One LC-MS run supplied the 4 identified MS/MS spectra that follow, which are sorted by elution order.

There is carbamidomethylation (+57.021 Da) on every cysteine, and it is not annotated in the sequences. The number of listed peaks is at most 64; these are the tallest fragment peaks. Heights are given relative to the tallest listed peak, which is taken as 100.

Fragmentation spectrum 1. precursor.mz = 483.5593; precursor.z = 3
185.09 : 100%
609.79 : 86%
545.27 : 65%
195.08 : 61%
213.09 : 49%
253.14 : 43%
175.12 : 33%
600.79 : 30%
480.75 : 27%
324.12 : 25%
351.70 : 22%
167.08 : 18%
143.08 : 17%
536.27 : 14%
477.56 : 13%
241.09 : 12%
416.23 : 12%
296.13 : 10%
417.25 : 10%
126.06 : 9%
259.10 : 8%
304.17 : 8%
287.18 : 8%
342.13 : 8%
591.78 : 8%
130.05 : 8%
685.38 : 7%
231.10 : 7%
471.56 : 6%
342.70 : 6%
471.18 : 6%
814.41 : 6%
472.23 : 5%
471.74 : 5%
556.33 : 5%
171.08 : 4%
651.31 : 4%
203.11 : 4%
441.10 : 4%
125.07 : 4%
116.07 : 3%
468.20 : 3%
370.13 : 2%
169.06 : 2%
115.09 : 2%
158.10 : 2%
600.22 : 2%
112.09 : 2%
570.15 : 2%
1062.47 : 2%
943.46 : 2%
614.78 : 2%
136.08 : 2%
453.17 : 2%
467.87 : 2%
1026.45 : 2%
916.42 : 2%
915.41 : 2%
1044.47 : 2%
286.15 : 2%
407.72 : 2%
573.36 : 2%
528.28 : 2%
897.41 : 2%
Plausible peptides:
1. (ac)-STEEEEERLER (confidence 99%)
Peak labels: 609.79 y9(2+); 545.27 y8(2+); 213.09 b2-18; 175.12 y1; 600.79 y9-18(2+); 480.75 y7(2+); 351.70 y5(2+); 536.27 y8-18(2+); 477.56 prec-18(3+); 241.09 int. EE-18; 416.23 y6(2+); 417.25 y3; 259.10 int. EE; 304.17 y2; 287.18 y4(2+); 342.13 b3-18; 130.05 b1; 685.38 y5-17; 231.10 b2; 342.70 y5-18(2+); 471.18 b4-18; 814.41 y6-17; 472.23 y7-17(2+); 471.74 y7-18(2+); 556.33 y4-17; 651.31 y10-18(2+); 203.11 a2; 158.10 y1-17; 600.22 b5-18; 112.09 Imm-R-17; 943.46 y7-17; 286.15 y2-18; 573.36 y4

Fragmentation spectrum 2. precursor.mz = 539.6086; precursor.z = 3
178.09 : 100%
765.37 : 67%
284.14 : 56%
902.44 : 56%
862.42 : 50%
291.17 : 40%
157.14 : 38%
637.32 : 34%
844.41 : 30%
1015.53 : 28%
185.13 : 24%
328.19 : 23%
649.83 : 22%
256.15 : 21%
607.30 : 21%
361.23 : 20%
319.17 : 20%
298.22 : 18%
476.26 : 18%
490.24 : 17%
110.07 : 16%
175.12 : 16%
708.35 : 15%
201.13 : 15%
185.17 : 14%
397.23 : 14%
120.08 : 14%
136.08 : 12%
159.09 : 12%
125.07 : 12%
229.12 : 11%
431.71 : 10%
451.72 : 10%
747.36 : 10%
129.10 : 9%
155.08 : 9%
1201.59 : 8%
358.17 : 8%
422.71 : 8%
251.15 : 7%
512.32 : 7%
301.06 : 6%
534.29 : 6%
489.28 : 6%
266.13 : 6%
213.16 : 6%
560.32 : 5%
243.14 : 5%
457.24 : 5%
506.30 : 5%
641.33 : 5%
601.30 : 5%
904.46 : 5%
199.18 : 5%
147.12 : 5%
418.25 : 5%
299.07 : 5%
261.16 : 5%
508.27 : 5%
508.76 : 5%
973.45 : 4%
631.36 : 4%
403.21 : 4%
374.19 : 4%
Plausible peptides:
1. (ac)-LYPWIHQFSNNR (confidence 99%)
Peak labels: 765.37 y6; 902.44 y7; 291.17 a2; 637.32 y5; 1015.53 y8; 649.83 y10(2+); 319.17 b2; 490.24 y4; 110.07 Imm-H; 175.12 y1; 397.23 int. PWI; 120.08 Imm-F; 136.08 Imm-Y; 159.09 Imm-W; 451.72 y7(2+); 534.29 int. PWIH; 601.30 y9(2+); 508.27 y8(2+); 403.21 y3; 374.19 y6-18(2+)

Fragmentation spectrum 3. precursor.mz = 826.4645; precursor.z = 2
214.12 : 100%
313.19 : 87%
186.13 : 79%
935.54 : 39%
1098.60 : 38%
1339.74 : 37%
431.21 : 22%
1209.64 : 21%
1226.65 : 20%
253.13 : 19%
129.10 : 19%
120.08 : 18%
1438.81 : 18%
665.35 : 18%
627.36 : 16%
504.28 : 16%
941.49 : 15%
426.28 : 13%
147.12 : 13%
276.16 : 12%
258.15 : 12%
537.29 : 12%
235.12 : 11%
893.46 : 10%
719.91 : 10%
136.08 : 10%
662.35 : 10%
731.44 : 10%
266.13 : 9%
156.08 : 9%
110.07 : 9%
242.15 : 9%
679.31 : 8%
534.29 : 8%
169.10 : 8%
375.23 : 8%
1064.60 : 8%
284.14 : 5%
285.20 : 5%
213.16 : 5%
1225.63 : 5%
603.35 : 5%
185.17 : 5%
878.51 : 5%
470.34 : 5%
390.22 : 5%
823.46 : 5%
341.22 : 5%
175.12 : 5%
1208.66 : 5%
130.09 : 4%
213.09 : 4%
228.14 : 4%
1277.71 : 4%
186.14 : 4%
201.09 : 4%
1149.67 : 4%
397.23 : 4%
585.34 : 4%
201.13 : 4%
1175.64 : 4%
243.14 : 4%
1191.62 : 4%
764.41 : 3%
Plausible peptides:
1. NVVLQYGFKVEVEK (confidence 99%)
Peak labels: 214.12 b2; 313.19 b3; 186.13 a2; 935.54 y8; 1098.60 y9; 1339.74 y11; 1209.64 y10-17; 1226.65 y10; 129.10 y1-18; 120.08 Imm-F; 1438.81 y12; 504.28 y4; 426.28 b4; 147.12 y1; 276.16 y2; 258.15 y2-18; 719.91 y12(2+); 136.08 Imm-Y; 731.44 y6; 242.15 int. LQ; 375.23 y3; 285.20 a3; 213.16 int. VL; 603.35 y5; 185.17 int. VL-28; 878.51 y7; 341.22 int. VLQ; 1208.66 y10-18; 130.09 y1-17; 1277.71 b11; 585.34 y5-18

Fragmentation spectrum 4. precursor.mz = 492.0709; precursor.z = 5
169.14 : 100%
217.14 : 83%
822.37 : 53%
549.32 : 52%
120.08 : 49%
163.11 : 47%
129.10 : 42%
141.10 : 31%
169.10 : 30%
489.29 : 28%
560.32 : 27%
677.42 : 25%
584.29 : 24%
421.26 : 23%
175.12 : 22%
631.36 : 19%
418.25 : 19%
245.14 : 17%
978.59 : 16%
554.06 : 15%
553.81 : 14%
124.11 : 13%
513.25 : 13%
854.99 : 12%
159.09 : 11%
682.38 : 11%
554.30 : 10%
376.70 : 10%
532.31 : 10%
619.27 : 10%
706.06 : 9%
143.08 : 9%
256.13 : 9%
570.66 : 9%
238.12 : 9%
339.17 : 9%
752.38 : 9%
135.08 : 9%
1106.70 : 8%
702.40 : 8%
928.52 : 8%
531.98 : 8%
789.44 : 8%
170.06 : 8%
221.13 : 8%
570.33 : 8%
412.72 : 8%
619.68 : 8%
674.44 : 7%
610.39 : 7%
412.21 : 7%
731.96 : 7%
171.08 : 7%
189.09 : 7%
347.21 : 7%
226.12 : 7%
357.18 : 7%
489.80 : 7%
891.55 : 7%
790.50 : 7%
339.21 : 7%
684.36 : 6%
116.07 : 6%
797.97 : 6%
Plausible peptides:
1. IMPASTFDMDKLKSTLKQFVR (confidence 99%)
Peak labels: 217.14 a2; 549.32 y4; 120.08 Imm-F; 677.42 y5; 421.26 y3; 175.12 y1; 245.14 b2; 978.59 y8; 854.99 y14(2+); 256.13 int. PAS; 570.66 y14(3+) iso1; 238.12 int. PAS-18; 928.52 y15(2+); 531.98 y13(3+); 570.33 y14(3+); 674.44 y11(2+); 610.39 y10(2+); 731.96 y12(2+); 357.18 int. PAST; 489.80 y8(2+); 891.55 y7; 339.21 y5(2+)

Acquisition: Origin (species): Homo sapiens. Cleaved with trypsin. The fragments were produced by HCD.